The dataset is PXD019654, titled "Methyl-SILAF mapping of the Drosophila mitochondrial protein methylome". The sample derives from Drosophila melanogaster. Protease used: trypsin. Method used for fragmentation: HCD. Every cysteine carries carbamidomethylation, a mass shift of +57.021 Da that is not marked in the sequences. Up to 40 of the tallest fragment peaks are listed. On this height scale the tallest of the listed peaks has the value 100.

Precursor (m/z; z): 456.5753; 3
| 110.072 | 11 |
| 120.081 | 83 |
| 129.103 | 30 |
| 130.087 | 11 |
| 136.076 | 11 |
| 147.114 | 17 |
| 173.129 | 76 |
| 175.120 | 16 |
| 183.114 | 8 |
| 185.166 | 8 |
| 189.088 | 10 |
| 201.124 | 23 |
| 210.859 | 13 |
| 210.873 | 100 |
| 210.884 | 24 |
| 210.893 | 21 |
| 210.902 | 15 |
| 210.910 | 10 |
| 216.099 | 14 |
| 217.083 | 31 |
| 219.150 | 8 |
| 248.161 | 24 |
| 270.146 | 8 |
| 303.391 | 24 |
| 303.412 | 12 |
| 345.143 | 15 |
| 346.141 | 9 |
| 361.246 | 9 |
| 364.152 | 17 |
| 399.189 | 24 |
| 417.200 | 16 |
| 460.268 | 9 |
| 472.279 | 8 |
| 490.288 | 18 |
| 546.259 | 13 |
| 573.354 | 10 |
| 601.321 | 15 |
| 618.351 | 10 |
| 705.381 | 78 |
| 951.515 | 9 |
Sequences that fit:
- SLSEFVSQELTK | near certain, 99%
PTMs: none
Molecular formula: C60H98N14O22
Cleavages seen: 8 of 11
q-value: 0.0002
Peptide ends: one end was not made by the enzyme
Assigned peaks:
y(1): 147.114
y(2): 248.161
y(3): 361.246
y(4): 490.288
y(5): 618.351
y(6): 705.381
y(8): 951.515
b(2): 201.124
b(4): 417.200
y(1)-H2O: 129.103
y(1)-NH3: 130.087
y(4)-H2O: 472.279
y(5)-NH3: 601.321
b(2)-H2O: 183.114
b(3)-H2O: 270.146
b(4)-H2O: 399.189
b(5)-H2O: 546.259
a(2): 173.129
SE-CO internal: 189.088
SQ internal: 216.099
SE internal: 217.083
SQE internal: 345.143
SEF-H2O internal: 346.141
SEF internal: 364.152
immonium F: 120.081